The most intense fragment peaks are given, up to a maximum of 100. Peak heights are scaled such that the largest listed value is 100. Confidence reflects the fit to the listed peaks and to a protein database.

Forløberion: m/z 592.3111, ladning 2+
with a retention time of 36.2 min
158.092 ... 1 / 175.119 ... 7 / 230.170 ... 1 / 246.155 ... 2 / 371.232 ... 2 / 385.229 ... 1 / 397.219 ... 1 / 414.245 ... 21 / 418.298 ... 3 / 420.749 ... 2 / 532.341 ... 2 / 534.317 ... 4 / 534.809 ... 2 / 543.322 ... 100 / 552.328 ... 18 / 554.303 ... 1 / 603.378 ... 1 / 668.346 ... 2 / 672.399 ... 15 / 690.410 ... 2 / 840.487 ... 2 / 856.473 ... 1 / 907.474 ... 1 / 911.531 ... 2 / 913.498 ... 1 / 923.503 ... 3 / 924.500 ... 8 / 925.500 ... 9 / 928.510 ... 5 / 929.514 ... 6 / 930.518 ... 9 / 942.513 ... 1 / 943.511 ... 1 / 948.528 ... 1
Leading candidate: [TMTpro]-LNAS[Phospho]PAAR (prob. 99%)
Molecular formula: C41[13C]7H84N13[15N]2O17P; Error: -0.5 ppm; Share of listed intensity explained: 67%; Backbone bonds with an ion: 6 of 7; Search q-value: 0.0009; Species: Homo sapiens; Stretches of unproven order: P5-A6
Fragment matches: {"158.092": "y1-NH3", "175.119": "y1", "246.155": "y2", "397.219": "y4-NH3", "414.245": "y4", "418.298": "b1", "532.341": "b2", "543.322": "precursor-H3PO4++", "554.303": "y6-H3PO4", "603.378": "b3", "668.346": "y7-H3PO4", "672.399": "b4-H3PO4", "840.487": "b6-H3PO4", "911.531": "b7-H3PO4"}

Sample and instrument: The biological source of the sample is Homo sapiens. Experimental condition: run type: fraction series; extract: Fe-NTA phosphopeptide enrichment; fraction: 16. Digest: trypsin. Instrument = Orbitrap Ascend; fragmentation = HCD.